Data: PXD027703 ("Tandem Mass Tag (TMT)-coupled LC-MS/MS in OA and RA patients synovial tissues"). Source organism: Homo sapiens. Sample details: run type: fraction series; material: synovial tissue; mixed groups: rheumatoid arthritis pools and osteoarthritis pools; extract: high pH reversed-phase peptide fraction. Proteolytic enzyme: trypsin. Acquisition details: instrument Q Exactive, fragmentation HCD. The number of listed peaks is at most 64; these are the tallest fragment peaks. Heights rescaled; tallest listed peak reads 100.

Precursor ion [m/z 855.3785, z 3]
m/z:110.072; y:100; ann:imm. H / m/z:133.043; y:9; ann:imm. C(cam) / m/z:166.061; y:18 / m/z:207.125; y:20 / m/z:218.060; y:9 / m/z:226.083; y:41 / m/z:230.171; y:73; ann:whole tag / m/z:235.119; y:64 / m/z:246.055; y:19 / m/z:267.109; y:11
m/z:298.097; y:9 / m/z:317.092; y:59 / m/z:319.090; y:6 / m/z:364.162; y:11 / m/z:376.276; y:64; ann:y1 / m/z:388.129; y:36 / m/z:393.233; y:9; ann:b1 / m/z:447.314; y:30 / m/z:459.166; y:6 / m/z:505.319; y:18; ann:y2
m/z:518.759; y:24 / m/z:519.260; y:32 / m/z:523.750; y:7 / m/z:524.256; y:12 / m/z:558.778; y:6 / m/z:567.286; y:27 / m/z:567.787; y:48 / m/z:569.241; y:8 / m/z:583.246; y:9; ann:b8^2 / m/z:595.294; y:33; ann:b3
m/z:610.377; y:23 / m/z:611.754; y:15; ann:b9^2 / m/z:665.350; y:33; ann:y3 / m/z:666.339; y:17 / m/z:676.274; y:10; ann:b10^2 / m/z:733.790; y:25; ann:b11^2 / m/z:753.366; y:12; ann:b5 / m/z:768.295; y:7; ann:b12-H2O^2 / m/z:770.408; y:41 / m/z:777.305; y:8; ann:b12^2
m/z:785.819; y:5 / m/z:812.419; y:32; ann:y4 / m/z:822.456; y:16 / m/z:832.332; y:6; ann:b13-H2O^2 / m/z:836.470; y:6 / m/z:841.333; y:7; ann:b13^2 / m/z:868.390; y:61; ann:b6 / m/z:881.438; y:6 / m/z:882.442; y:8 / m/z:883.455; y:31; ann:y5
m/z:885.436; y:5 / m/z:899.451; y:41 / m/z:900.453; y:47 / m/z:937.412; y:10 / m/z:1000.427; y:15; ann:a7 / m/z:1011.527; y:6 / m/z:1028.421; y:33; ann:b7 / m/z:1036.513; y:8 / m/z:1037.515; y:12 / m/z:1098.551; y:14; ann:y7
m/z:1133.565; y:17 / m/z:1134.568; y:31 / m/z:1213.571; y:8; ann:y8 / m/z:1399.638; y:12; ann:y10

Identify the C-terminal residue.
Lysine, symbol K.

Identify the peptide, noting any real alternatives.
1. (tmt)-YSDASDC(cam)HGEDSQAFC(cam)EK(tmt) 99%

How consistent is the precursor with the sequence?
The m/z should be 855.3738 in theory, so the error is +5.4 ppm.